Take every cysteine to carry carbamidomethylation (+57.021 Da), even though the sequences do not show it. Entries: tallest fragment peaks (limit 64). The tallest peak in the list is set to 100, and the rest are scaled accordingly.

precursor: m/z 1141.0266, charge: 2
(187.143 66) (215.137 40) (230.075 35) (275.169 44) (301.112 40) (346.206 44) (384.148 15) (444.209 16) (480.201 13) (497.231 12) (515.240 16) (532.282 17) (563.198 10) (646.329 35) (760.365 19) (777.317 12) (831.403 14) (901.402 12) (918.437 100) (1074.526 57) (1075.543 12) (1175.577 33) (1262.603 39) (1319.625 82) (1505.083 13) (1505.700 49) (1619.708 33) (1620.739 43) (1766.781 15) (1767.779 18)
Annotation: a(2) at 187.143, b(2) at 215.137, internal-ND at 230.075, y(3) at 275.169, internal-NDA at 301.112, y(4) at 346.206, b(4) at 444.209, b(5)-H2O at 497.231, b(5) at 515.240, y(5) at 532.282, y(7) at 646.329, y(8) at 760.365, y(9) at 831.403, y(10)-NH3 at 901.402, y(10) at 918.437, y(12) at 1074.526, y(13) at 1175.577, y(14) at 1262.603, y(15) at 1319.625, y(18) at 1619.708, y(19) at 1766.781, y(19) 13C at 1767.779
Best candidate: TLNDAFDGQGSTGVSANGGWAGAK
How sure: 0.99
Alternatives: none in contention
Mods: none
Chemical formula: C96H145N29O36
Theoretical neutral mass: 2280.0407 Da
Precursor error: -0.9 ppm
Matched intensity: 82%

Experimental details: The enzyme used for digestion was trypsin. What were the spectra measured on? Q Exactive.